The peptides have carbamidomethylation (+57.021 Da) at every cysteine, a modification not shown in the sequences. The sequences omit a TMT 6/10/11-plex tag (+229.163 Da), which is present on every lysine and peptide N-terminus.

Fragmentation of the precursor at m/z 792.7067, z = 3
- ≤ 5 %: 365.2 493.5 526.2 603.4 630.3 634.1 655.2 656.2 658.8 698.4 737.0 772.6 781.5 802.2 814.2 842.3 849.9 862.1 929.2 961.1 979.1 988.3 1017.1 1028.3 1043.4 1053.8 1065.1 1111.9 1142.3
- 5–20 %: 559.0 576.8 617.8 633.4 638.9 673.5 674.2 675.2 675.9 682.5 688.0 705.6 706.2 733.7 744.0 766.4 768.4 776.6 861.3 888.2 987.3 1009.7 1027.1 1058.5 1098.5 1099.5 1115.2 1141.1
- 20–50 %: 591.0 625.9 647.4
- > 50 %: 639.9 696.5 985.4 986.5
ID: S(+79.97)EEWADNHLPLTDAELAR
Confidence: 0.99
Mods: phosphorylation on S1 | Monoisotopic mass: 2375.0998 Da | Error: -0.6 ppm | Bond coverage: 7 of 17 | Measured neutral mass: 2375.098 Da | Order not shown by the fragments: S1-E2, A5-H8, P10-T12, D13-E15, L16-R18
Annotated peaks: 526.2: b2; 591.0: b8-H3PO4++; 639.9: b8++; 647.4: b9-H3PO4++; 655.2: b3; 674.2: y6; 696.5: b9++; 768.4: y14++; 861.3: y15++; 929.2: b6-H3PO4; 985.4: y9; 986.5: y9 isotope; 1009.7: b15++; 1017.1: b16-H3PO4++; 1043.4: b7-H3PO4; 1098.5: y10; 1099.5: y10 isotope

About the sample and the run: In terms of species, the sample is from Homo sapiens. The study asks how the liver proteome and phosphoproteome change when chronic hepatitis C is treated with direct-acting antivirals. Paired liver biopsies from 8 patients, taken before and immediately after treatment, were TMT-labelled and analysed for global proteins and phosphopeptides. Conditions of this sample: material: liver biopsy; clinical group: chronic hepatitis C virus infection; treatment: before and after direct-acting antiviral therapy mixed in TMT plex. The instrument in this experiment was Orbitrap Fusion. Low-resolution MS/MS; allow 0.5 m/z on fragment masses.